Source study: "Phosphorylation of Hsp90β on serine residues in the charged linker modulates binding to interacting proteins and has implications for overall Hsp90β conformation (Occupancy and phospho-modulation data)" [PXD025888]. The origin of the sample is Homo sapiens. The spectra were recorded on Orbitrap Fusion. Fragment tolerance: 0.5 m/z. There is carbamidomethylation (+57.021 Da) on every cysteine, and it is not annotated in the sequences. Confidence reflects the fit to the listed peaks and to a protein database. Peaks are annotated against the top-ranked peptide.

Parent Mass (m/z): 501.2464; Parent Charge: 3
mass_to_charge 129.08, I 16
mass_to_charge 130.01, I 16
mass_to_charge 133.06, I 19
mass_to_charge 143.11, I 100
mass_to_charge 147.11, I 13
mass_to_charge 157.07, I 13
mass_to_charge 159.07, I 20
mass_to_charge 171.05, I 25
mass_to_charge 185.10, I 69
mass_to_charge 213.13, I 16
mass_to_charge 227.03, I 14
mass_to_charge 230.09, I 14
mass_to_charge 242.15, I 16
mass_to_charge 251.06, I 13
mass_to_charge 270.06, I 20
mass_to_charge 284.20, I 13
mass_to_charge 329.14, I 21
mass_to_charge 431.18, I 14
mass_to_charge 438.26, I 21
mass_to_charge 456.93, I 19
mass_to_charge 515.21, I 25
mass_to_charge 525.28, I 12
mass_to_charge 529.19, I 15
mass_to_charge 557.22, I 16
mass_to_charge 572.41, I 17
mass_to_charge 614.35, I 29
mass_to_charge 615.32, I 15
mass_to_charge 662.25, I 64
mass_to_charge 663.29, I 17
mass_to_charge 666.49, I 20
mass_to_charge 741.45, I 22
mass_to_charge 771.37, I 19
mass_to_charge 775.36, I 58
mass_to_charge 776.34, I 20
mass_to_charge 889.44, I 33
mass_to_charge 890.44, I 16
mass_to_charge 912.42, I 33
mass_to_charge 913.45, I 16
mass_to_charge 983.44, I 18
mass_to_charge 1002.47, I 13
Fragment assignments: y1+ 185.10 | y2+ 242.15 | y3+ 329.14 | y4+ 515.21 | y5+ 662.25 | y6+ 775.36 | y7+ 912.42 | y7++ 456.93 | y8+ 983.44 | y9++ 572.41 | y11++ 666.49 | b2+ 171.05 | a2+ 143.11 | a3+ 230.09 | Imm-W 159.07 | y5+ iso1 663.29 | y6+ iso1 776.34 | y7+ iso1 913.45
What it could be:
* AVSTCAHLFWSGR[Label:13C(6)15N(4)] [99%]
Monoisotopic mass: 1500.7171 Da; Matched intensity: 60%; Source protein: Vacuolar protein sorting-associated protein 35 (VPS35, Q96QK1); Position in protein: 669-681